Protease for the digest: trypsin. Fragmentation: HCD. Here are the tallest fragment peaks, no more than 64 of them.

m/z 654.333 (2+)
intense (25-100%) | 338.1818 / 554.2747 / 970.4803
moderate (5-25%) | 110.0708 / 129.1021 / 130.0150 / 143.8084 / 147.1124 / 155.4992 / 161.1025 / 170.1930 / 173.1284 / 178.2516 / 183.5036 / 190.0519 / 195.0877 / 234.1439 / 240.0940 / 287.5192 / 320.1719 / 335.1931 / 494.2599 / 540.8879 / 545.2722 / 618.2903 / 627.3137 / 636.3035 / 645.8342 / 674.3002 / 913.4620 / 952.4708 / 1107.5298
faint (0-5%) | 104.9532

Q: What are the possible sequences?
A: SLHGSAYASVTSK (confidence 99%)

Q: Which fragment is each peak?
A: immonium H (110.0708) | y(1)-H2O (129.1021) | y(1) (147.1124) | a(2) (173.1284) | HG internal (195.0877) | y(2) (234.1439) | b(3)-H2O (320.1719) | y(3) (335.1931) | b(3) (338.1818) | y(11)-H2O 2+ (545.2722) | y(11) 2+ (554.2747) | y(9) (913.4620) | y(10)-H2O (952.4708) | y(10) (970.4803) | y(11) (1107.5298)

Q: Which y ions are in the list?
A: y1, y2, y3, y9, y10 and y11.

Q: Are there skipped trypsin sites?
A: Count: 0.